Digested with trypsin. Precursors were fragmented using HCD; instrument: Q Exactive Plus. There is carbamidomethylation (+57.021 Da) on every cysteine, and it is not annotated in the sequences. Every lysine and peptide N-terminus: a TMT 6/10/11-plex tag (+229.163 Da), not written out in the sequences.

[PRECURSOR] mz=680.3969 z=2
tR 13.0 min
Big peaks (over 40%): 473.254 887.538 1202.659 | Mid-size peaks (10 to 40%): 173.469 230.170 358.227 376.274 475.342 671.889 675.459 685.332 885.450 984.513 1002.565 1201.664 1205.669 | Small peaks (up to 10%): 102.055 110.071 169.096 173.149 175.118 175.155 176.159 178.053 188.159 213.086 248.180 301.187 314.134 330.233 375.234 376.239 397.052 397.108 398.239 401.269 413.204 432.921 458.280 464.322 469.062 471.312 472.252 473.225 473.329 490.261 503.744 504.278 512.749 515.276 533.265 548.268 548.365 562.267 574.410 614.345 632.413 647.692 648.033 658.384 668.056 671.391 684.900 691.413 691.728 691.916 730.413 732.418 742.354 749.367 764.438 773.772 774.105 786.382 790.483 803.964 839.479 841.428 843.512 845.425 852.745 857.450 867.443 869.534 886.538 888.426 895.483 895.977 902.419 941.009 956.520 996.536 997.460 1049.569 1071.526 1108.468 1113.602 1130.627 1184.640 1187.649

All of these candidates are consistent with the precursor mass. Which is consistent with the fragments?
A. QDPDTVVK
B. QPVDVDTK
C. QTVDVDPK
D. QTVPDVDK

Candidate A, QDPDTVVK. b and y ions with a match: 13 for A, 5 for B, 5 for C and 4 for D.

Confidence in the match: 0.99
Ions assigned: 213.086 -> int. DP; 230.170 -> cleaved tag; 314.134 -> int. PDT; 330.233 -> a1; 358.227 -> b1; 376.274 -> y1; 413.204 -> int. PDTV; 473.254 -> b2; 475.342 -> y2; 574.410 -> y3; 671.391 -> precursor-H2O^2; 671.889 -> precursor-NH3^2; 675.459 -> y4; 685.332 -> b4; 786.382 -> b5; 790.483 -> y5; 857.450 -> a6; 867.443 -> b6-H2O; 869.534 -> y6-H2O; 885.450 -> b6; 887.538 -> y6; 956.520 -> a7; 984.513 -> b7; 1002.565 -> y7
Probable second peptide in the scan: NGGGVAQTQYNTDESIR, 3+, precursor 680.34. Ions: 175.118 -> y1; 375.234 -> y3; 504.278 -> y4; 515.276 -> b4; 614.345 -> b5; 997.460 -> y8